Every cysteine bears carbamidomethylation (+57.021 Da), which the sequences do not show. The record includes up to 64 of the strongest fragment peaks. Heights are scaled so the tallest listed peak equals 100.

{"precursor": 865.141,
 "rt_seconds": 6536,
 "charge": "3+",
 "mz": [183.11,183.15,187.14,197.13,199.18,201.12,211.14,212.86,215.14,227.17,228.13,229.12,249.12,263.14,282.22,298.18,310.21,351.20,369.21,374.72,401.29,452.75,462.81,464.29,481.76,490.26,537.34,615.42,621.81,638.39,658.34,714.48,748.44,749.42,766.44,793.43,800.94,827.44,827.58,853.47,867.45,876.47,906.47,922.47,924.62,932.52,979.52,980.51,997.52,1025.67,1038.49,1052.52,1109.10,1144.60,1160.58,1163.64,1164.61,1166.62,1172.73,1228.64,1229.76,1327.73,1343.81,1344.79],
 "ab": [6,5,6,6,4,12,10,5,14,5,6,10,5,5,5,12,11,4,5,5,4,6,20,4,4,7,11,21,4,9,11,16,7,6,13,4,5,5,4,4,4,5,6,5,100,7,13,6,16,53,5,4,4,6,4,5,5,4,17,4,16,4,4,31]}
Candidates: {"(+42.01)-M(+15.99)ILNLTQSSGFNGFTPLVTLLLR": "90%"}
Formula: C118H193N29O34S
Monoisotopic mass: 2592.3985 Da
Source protein: E3 ubiquitin-protein ligase HUWE1 (HUWE1, Q7Z6Z7)
Residues: 1803-1825
Precursor neutral mass: 2592.401 Da
What each peak is: 924.62 y8, 1025.67 y9, 615.42 y5, 462.81 y8++, 1172.73 y10, 714.48 y6, 1229.76 y11, 215.14 internal LT, 201.12 internal VT, 310.21 internal PLV, 211.14 internal PL, 197.13 internal LT-H2O, 228.13 internal LN, 187.14 internal LT-CO, 183.11 internal VT-H2O, 227.17 internal IL, 183.15 internal PL-CO, 249.12 internal FT, 827.58 y7, 199.18 internal IL-CO, 1343.81 y12, 401.29 y3

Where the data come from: The sample derives from Homo sapiens. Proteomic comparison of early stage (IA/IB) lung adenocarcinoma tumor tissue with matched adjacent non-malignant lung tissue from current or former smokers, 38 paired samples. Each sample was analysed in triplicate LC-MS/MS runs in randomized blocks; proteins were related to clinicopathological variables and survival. Sample conditions: material: lung tissue; clinical group: lung adenocarcinoma tumor; method: nanoLC-MS/MS, Q Exactive Plus, data-dependent, label-free. Protease: trypsin. Fragmented using HCD.